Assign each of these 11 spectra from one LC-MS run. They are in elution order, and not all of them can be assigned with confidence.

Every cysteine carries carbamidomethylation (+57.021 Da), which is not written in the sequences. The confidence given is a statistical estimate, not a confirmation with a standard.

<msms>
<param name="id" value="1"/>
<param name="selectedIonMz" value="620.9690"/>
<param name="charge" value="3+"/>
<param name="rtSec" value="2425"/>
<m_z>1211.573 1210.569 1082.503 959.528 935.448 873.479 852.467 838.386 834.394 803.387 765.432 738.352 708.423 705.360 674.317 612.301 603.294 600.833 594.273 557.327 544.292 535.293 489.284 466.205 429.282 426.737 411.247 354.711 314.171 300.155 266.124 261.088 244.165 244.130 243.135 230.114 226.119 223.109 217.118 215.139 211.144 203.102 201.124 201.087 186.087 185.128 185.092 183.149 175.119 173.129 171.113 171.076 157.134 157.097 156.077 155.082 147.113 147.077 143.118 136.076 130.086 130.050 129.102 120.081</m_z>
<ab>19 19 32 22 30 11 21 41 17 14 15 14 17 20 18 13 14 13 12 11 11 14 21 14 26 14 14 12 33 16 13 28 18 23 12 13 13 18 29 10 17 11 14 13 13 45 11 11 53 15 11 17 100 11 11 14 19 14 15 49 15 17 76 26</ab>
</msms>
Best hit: ALAEGAHQFTESESVQR isolated at M+1 (0.99)
Modified residues: none
Formula: C78H122N24O29
Bond coverage: 10 of 16
Labelled peaks:
mz,ion
157.134,a2
175.119,y1
185.128,b2
838.386,y15^2
314.171,int. LAE
1082.503,y9
935.448,y8
120.081,imm F
489.284,y4
705.360,y6
1211.573,y10 iso1
1210.569,y10
674.317,y11^2
834.394,y7
738.352,y13^2
266.124,int. GAH

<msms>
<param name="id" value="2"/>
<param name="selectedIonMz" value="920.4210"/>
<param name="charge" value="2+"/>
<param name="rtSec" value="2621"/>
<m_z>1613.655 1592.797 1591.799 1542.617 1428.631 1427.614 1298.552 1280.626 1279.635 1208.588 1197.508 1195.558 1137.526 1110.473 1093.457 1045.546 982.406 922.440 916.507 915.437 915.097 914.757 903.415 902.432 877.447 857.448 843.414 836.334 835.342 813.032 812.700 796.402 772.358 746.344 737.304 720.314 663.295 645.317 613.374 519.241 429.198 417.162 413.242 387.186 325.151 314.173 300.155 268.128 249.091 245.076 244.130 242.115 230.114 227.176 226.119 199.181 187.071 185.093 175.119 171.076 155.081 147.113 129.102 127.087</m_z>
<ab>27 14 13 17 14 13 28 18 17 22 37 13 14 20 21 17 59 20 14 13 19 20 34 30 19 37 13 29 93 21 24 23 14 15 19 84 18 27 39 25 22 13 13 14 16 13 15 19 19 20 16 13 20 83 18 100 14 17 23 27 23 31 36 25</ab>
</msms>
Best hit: ILADETSQFN[Deamidated]GGSDQEK (0.99)
Modified residues: deamidation on N10
Formula: C76H118N20O33
Error: +5.7 ppm
Bond coverage: 12 of 16
Labelled peaks:
mz,ion
199.181,a2
835.342,y8
720.314,y7
227.176,b2
982.406,y9
1197.508,y11
129.102,y1-H2O
147.113,y1
1298.552,y12
1613.655,y15
519.241,y4
429.198,int. LADE
1093.457,y10-NH3
1110.473,y10
245.076,int. DE
663.295,y6
1542.617,y14
300.155,int. LAD
187.071,int. AD
387.186,y3-NH3
417.162,int. ADET
413.242,b4

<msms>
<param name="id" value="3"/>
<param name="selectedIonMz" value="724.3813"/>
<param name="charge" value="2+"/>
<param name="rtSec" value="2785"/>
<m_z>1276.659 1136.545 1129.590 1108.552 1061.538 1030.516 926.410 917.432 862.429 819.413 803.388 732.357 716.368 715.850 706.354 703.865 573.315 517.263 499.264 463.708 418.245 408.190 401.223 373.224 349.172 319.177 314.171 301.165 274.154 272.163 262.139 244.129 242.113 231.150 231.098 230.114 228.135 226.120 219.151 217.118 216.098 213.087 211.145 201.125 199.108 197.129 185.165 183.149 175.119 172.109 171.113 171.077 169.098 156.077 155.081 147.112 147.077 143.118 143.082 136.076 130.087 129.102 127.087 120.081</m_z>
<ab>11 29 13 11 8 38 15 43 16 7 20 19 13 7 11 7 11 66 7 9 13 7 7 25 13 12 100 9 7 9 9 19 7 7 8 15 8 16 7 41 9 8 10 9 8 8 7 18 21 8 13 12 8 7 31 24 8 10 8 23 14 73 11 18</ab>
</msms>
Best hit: [Carbamyl]-KFVINASQPASDK (0.90)
Modified residues: carbamylation on the N-terminus
Formula: C63H102N18O21
Error: +0.9 ppm
Bond coverage: 10 of 12
Labelled peaks:
mz,ion
129.102,y1-H2O
517.263,y5
917.432,y9
1030.516,y10
147.112,y1
803.388,y8
732.357,y7
244.129,y2-H2O
120.081,imm F
130.087,y1-NH3
1129.590,y11
418.245,b3
349.172,y3
319.177,b2
1276.659,y12
301.165,b2-H2O
262.139,y2
172.109,b1
401.223,b3-NH3

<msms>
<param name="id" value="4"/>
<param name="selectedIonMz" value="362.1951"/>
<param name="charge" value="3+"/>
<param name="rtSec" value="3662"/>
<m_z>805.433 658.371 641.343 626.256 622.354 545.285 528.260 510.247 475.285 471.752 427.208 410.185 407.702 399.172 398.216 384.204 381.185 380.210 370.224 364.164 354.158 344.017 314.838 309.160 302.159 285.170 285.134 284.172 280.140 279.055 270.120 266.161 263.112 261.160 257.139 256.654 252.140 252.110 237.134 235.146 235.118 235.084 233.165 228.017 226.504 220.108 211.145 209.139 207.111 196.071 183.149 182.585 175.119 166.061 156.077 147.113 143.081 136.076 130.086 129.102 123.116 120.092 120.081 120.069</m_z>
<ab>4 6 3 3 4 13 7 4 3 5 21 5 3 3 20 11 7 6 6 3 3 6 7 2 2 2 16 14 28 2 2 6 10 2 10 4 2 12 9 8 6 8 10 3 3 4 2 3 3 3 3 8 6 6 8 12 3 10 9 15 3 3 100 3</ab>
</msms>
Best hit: [Carbamyl]-VHFIFNHK (0.90)
Modified residues: carbamylation on the N-terminus
Formula: C52H73N15O11
Error: +1.9 ppm
Bond coverage: 7 of 7
Labelled peaks:
mz,ion
120.081,imm F
280.140,b2
427.208,b3
398.216,y3
285.134,int. HF
129.102,y1-H2O
284.172,y2
545.285,y4
147.113,y1
252.110,int. NH
257.139,int. HF-CO
233.165,int. FI-CO
130.086,y1-NH3
528.260,y4-NH3
381.185,y3-NH3
314.838,y7^3
658.371,y5
266.161,y2-H2O
471.752,y7^2
805.433,y6
143.081,b1
641.343,y5-NH3
261.160,int. FI

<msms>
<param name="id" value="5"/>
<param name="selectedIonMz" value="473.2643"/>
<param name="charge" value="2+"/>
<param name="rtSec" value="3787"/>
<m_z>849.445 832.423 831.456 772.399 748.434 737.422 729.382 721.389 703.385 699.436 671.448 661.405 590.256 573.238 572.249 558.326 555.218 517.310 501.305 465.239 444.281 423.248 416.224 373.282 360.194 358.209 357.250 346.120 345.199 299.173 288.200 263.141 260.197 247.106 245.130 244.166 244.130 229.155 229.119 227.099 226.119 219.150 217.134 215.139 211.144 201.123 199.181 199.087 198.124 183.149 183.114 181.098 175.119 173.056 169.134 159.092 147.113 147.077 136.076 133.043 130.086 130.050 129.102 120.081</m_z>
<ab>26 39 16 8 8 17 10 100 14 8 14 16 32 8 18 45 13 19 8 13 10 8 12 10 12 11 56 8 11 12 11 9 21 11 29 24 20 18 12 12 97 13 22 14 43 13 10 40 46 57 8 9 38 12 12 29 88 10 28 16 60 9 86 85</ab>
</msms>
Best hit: [Carbamyl]-ACNALLLK (0.40)
Labelled peaks:
mz,ion
147.113,y1
129.102,y1-H2O
130.086,y1-NH3
260.197,y2
133.043,imm C(cam)
671.448,y6
373.282,y3
573.238,b5

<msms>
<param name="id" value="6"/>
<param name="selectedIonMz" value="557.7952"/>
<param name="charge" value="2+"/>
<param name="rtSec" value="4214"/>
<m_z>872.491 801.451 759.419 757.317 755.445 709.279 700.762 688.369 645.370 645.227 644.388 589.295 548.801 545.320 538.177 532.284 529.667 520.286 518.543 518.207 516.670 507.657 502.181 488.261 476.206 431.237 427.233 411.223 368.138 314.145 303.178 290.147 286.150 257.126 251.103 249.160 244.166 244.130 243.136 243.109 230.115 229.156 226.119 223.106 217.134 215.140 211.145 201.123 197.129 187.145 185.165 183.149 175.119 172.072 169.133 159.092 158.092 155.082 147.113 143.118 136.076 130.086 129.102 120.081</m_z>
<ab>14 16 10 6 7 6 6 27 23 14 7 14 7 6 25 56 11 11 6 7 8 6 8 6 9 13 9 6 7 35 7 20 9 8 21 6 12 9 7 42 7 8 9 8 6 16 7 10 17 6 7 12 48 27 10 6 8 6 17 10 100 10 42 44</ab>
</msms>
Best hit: [Carbamyl]-GAAAIVLADDR (0.85)
Modified residues: carbamylation on the N-terminus
Formula: C46H79N15O17
Error: -1.8 ppm
Bond coverage: 8 of 10
Labelled peaks:
mz,ion
175.119,y1
243.109,b3
314.145,b4
688.369,y6
172.072,b2
290.147,y2
801.451,y7
589.295,y5
872.491,y8
476.206,y4
286.150,y5-H2O^2
427.233,b5
158.092,y1-NH3
548.801,p-H2O^2

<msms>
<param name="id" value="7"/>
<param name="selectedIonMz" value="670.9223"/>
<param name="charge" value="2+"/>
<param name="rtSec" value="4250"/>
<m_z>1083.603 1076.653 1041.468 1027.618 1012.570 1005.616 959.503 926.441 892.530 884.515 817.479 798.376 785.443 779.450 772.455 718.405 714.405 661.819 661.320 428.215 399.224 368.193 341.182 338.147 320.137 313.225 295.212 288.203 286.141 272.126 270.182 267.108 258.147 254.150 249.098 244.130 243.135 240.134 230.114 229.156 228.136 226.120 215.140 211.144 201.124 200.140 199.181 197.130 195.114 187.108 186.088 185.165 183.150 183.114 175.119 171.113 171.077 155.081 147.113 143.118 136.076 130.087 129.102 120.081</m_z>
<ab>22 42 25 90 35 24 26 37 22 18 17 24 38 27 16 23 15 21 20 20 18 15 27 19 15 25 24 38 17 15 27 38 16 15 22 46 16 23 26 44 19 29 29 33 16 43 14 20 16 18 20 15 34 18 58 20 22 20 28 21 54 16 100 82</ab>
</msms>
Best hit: AKLPLVITTDLR isolated at M+1 (0.99)
Modified residues: none
Formula: C61H110N16O17
Bond coverage: 6 of 11
Protein: Probable electron transfer flavoprotein subunit beta (CIR1, A0ABP0DE42)
Labelled peaks:
mz,ion
1027.618,y9
175.119,y1
200.140,b2
288.203,y2
313.225,b3
295.212,b3-H2O
718.405,y6
183.114,b2-NH3
817.479,y7

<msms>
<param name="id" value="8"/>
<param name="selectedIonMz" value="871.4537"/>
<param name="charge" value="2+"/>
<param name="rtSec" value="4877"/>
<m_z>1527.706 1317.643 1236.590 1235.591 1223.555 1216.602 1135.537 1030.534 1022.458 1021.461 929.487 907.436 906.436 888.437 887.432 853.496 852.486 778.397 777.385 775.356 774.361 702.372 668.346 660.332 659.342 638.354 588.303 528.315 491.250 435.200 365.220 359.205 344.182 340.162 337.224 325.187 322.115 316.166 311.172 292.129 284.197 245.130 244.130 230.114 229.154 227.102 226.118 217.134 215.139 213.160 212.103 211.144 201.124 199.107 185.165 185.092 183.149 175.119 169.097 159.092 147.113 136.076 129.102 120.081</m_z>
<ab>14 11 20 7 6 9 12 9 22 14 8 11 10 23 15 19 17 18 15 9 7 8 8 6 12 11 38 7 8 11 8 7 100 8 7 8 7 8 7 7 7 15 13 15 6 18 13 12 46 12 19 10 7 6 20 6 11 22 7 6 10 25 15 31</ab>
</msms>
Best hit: IPNVTWNDVGGLDNVK isolated at M+1 (0.90)
Modified residues: none
Formula: C77H121N21O25
Bond coverage: 6 of 15
Protein: Peroxisomal ATPase PEX6 (PEX6, A0ABP0AP13)
Labelled peaks:
mz,ion
129.102,y1-H2O
1317.643,y12
183.149,a2
211.144,b2
147.113,y1
1216.602,y11
702.372,y7
325.187,b3
159.092,imm W
229.154,y2-NH3

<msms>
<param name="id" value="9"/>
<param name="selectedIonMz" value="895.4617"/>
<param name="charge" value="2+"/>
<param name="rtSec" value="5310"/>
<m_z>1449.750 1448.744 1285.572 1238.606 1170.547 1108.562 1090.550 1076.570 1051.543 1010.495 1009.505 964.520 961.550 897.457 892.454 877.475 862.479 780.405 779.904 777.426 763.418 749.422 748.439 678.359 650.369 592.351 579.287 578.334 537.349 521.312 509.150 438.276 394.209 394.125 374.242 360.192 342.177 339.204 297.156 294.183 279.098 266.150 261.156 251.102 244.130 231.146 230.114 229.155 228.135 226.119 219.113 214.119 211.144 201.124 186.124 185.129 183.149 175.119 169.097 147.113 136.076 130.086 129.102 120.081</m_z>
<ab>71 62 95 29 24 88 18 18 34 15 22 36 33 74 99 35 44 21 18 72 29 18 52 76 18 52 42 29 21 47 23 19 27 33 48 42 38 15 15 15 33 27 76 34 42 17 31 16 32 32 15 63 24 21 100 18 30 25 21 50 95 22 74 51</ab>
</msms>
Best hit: NVQPITQIEEVNMFK (0.85)
Modified residues: none
Formula: C79H128N20O25S
Error: +0.5 ppm
Bond coverage: 6 of 14
Labelled peaks:
mz,ion
186.124,a2
129.102,y1-H2O
1449.750,y12 iso1
214.119,b2
1448.744,y12
120.081,imm F
147.113,y1
342.177,b3
877.475,b8-NH3
1238.606,y10
1009.505,y8
130.086,y1-NH3
780.405,y13-H2O^2 iso1
779.904,y13-H2O^2
294.183,y2
339.204,int. QPI

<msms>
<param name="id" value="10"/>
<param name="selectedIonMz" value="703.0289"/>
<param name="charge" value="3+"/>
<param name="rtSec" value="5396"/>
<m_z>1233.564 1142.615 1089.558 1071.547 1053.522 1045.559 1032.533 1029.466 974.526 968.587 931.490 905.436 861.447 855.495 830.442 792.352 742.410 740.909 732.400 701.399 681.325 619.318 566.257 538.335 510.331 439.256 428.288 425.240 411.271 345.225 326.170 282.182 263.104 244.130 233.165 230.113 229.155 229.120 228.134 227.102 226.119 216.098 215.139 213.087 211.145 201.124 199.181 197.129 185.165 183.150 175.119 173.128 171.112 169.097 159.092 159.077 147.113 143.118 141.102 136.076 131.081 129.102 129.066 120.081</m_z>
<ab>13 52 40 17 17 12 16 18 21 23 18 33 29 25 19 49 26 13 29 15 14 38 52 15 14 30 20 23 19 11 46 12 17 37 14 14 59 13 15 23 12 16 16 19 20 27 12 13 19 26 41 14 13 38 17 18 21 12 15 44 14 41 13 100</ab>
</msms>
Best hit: HAED[Methyl]VPELLGTTENELGIR (0.60); alternatively HAE[Methyl]DVPELLGTTENELGIR (0.30)
Localization is not certain.
Labelled peaks for the first candidate:
mz,ion
566.257,b5
792.352,b7
326.170,int. D[Methyl]VP
175.119,y1
1089.558,y10
905.436,b8
439.256,int. VPEL
830.442,y7
931.490,y8
1071.547,y10-H2O
1032.533,y9
701.399,y6
345.225,y3

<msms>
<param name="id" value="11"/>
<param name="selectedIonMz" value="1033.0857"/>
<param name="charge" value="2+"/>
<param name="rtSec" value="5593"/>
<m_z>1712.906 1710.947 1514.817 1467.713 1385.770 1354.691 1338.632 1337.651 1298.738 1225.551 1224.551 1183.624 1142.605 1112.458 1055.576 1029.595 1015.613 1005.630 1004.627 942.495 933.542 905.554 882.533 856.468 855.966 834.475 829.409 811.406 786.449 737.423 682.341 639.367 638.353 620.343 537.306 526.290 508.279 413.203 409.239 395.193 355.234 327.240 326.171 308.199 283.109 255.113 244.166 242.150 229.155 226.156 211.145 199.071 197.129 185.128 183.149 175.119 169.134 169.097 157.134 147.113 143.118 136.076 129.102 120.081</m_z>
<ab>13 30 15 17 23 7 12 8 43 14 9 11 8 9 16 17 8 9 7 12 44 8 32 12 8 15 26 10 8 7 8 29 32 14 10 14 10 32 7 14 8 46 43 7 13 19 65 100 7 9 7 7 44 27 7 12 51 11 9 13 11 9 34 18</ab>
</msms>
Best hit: unassigned

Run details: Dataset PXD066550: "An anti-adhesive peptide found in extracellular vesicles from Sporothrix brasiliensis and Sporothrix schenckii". The material is from Sporothrix sp. Proteolysis was carried out with trypsin. The fragmentation method was HCD, and the measurements were made on Orbitrap Exploris 480.